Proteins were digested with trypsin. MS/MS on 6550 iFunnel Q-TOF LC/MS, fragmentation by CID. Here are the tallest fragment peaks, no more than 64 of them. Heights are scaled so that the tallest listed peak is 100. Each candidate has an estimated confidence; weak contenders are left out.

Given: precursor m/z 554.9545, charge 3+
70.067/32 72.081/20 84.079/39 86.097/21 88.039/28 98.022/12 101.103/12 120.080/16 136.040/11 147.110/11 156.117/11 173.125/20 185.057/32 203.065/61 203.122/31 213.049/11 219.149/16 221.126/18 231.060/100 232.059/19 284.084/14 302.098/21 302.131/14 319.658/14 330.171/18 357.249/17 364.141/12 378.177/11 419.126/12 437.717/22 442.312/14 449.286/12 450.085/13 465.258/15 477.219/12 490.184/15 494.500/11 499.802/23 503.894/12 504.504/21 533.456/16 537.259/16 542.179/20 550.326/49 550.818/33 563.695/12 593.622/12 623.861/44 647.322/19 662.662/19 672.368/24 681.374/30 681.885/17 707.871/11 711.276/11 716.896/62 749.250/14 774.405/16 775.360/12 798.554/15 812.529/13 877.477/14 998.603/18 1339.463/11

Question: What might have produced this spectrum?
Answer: DDADFTWEVVKPLK
Probability correct: 0.99

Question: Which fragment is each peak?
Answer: y3 at 357.249; y7 at 812.529; y8 at 998.603; y8²⁺ at 499.802; y9²⁺ at 550.326; y10²⁺ at 623.861; y11²⁺ at 681.374; y12²⁺ at 716.896; y13²⁺ at 774.405; b2 at 231.060; b3 at 302.098; y11-H2O²⁺ at 672.368; b2-H2O at 213.049; b3-H2O at 284.084; a1 at 88.039; a2 at 203.065; immonium P at 70.067; immonium V at 72.081; immonium L/I at 86.097; immonium F at 120.080